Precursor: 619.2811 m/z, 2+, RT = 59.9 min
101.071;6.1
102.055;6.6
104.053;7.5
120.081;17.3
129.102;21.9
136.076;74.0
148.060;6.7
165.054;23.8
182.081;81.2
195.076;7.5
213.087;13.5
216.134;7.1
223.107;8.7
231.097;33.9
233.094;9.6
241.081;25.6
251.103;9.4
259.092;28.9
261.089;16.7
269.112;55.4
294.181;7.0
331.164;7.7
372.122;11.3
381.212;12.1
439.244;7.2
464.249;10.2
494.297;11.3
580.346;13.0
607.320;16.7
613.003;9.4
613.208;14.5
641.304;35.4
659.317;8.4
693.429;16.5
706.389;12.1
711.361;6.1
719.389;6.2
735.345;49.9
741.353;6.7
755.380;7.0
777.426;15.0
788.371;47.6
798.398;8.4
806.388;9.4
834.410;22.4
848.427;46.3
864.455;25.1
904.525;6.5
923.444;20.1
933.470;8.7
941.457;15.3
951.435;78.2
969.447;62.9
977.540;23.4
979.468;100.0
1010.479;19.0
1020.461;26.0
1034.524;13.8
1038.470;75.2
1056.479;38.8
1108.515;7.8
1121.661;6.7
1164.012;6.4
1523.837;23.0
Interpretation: EEMLRFYSY (prob. 99%)
PTMs: none; Chemical formula: C57H80N12O17S; Monoisotopic mass: 1236.5485 Da; Precursor mass error: -0.7 ppm; Intensity explained: 65%; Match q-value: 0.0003; Protein's organism: Homo sapiens; Order taken from the database: none
Ions assigned: a1+ (102.055) | imm. M (104.053) | imm. F (120.081) | imm. Y (136.076) | y1+ (182.081) | a2+ (231.097) | b2-H2O+ (241.081) | y2-H2O+ (251.103) | b2+ (259.092) | y2+ (269.112) | b3-H2O+ (372.122) | b5-H2O+ (641.304) | b5+ (659.317) | y5+ (735.345) | b6-H2O+ (788.371) | b6+ (806.388) | y6+ (848.427) | a7+ (941.457) | b7-H2O+ (951.435) | b7+ (969.447) | y7+ (979.468) | b8-H2O+ (1038.470) | b8+ (1056.479) | y8+ (1108.515)
Probably mixed in: MELSAVGERVF (2+, m/z 619.32): b2+ (261.089) | y5+ (607.320) | y6+ (706.389) | y7+ (777.426) | y8+ (864.455) | y9+ (977.540)

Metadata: The sample originates from Homo sapiens. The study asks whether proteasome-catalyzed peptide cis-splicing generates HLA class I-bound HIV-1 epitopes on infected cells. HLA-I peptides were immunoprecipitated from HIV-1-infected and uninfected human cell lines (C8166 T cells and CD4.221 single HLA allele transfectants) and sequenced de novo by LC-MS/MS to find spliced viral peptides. The sample: strain: C8166; material: T cell line cells; treatment: HIV-1 IIIB infection; extract: HLA class I-bound peptides (W6/32 immunoprecipitation). The peptides under study were measured in the absence of a protease digestion step. Instrument = Orbitrap Fusion Lumos.